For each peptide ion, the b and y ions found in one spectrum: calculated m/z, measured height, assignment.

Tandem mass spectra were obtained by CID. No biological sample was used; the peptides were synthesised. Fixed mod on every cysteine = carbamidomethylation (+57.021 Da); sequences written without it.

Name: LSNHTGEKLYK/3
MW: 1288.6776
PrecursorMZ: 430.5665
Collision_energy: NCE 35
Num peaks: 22
147.113 2 y1
155.592 2 y2^2+
201.123 7 b2
276.181 2 y4^2+
277.140 3 b5^2+
310.176 3 y2
369.213 2 y6^2+
370.172 1 b7^2+
419.737 8 y7^2+
423.260 5 y3
452.225 1 b4
488.267 12 y8^2+
490.762 4 b9^2+
545.288 43 y9^2+
551.355 2 y4
553.273 3 b5
572.293 19 b10^2+
588.804 100 y10^2+
737.419 4 y6
739.337 2 b7
838.467 4 y7
867.432 1 b8

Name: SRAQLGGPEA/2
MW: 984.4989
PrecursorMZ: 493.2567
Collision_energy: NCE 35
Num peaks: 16
244.140 4 b2
315.178 2 b3
316.150 19 y3
335.685 3 b7^2+
373.172 13 y4
384.212 8 b8^2+
430.193 26 y5
443.236 31 b4
448.733 100 b9^2+
543.277 17 y6
556.320 44 b5
613.342 26 b6
670.363 33 b7
671.336 11 y7
742.373 7 y8
896.458 2 b9

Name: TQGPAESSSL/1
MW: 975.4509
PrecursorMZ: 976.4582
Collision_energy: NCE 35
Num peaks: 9
455.225 2 b5
522.241 3 y5
584.267 13 b6
671.299 7 b7
690.330 20 y7
747.352 100 y8
758.332 6 b8
845.364 11 b9
875.411 2 y9

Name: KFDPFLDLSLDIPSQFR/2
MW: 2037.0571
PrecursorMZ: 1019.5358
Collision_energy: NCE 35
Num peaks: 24
391.198 25 b3
537.278 2 y4
588.819 4 b10^2+
634.331 71 y5
635.319 27 b5
702.874 2 b12^2+
747.415 100 y6
748.403 54 b6
824.441 7 y14^2+
862.442 21 y7
863.430 36 b7
975.526 18 y8
976.514 20 b8
1062.558 34 y9
1063.546 27 b9
1175.642 45 y10
1176.630 36 b10
1290.669 29 y11
1291.657 75 b11
1403.753 11 y12
1404.741 36 b12
1550.821 2 y13
1647.874 62 y14
1762.901 5 y15

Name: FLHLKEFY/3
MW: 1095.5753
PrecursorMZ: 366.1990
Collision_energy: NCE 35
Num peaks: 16
182.081 55 y1
199.613 3 b3^2+
261.160 5 b2
320.202 7 b5^2+
329.150 4 y2
350.189 9 y5^2+
384.724 8 b6^2+
398.219 17 b3
418.719 21 y6^2+
458.192 71 y3
475.261 100 y7^2+
511.303 5 b4
586.287 6 y4
639.398 2 b5
699.371 7 y5
768.440 3 b6

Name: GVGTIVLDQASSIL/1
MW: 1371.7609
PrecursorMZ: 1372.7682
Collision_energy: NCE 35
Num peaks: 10
527.319 2 b6
640.403 5 b7
755.430 7 b8
846.457 3 y8
883.488 8 b9
945.525 3 y9
954.525 20 b10
1041.557 13 b11
1128.589 20 b12
1241.674 100 b13